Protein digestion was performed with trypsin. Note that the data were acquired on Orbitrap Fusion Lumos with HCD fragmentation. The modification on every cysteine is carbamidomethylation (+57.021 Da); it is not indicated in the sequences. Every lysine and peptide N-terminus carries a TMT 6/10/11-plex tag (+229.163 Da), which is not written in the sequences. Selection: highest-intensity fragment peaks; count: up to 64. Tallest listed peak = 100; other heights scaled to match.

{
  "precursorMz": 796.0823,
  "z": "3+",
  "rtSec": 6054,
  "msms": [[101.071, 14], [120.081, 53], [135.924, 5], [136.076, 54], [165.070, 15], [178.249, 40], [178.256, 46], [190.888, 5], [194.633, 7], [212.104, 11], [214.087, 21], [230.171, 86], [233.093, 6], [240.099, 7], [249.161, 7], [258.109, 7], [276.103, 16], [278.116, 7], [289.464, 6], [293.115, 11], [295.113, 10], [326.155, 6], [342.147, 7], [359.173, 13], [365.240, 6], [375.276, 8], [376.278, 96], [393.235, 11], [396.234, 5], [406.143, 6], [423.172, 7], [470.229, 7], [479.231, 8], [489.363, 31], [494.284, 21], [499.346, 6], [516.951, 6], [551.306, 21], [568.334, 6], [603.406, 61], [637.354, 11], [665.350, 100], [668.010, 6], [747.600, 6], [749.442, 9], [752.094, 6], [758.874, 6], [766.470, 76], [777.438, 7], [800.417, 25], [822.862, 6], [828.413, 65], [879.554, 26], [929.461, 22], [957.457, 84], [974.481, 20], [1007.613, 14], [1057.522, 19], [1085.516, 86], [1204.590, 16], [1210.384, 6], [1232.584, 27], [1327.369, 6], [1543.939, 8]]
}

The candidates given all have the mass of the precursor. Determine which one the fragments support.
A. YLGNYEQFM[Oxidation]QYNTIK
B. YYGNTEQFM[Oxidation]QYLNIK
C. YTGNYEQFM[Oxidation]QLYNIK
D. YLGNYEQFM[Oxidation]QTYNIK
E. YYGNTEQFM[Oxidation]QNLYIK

Answer C: YTGNYEQFM[Oxidation]QLYNIK.

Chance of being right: 99%
Explained peaks:
m/z 376.278: y1
m/z 489.363: y2
m/z 603.406: y3
m/z 766.470: y4
m/z 879.554: y5
m/z 1007.613: y6
m/z 393.235: b1
m/z 494.284: b2
m/z 551.306: b3
m/z 665.350: b4
m/z 828.413: b5
m/z 957.457: b6
m/z 1085.516: b7
m/z 1232.584: b8
m/z 749.442: y4-NH3
m/z 365.240: a1
m/z 637.354: a4
m/z 800.417: a5
m/z 929.461: a6
m/z 1057.522: a7
m/z 1204.590: a8
m/z 240.099: internal EQ-H2O
m/z 258.109: internal EQ
m/z 276.103: internal M[Oxidation]Q
m/z 278.116: internal NY
m/z 293.115: internal YE
m/z 295.113: internal FM[Oxidation]
m/z 423.172: internal QFM[Oxidation]
m/z 101.071: imm. Q
m/z 120.081: imm. F
m/z 136.076: imm. Y
m/z 230.171: intact tag